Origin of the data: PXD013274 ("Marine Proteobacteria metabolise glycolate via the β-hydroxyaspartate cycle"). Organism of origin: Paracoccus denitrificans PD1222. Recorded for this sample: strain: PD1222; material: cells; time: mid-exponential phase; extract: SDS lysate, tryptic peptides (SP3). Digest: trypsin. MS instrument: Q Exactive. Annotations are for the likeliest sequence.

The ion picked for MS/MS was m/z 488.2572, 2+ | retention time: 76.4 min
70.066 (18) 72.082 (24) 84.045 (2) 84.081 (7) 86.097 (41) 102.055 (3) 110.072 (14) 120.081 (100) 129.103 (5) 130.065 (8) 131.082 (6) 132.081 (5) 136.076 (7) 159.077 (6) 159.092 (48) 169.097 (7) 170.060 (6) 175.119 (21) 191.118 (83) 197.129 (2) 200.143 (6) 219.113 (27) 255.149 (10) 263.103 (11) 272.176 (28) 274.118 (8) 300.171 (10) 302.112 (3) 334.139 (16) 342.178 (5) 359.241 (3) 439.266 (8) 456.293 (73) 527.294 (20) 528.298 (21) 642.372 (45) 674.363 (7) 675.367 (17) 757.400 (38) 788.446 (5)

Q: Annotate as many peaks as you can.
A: {"70.07": "immonium P", "86.10": "immonium L/I", "120.08": "immonium F", "159.09": "immonium W", "169.10": "PA internal", "175.12": "y1", "191.12": "a2", "219.11": "b2", "263.10": "FD internal", "274.12": "DW-CO internal", "302.11": "DW internal", "334.14": "b3", "359.24": "y3", "439.27": "y4-NH3", "456.29": "y4", "642.37": "y5", "757.40": "y6"}

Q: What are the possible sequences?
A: AFDWPAIR (prob. 99%)

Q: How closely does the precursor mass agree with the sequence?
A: theoretical_mz=488.2560; error=+2.5 ppm.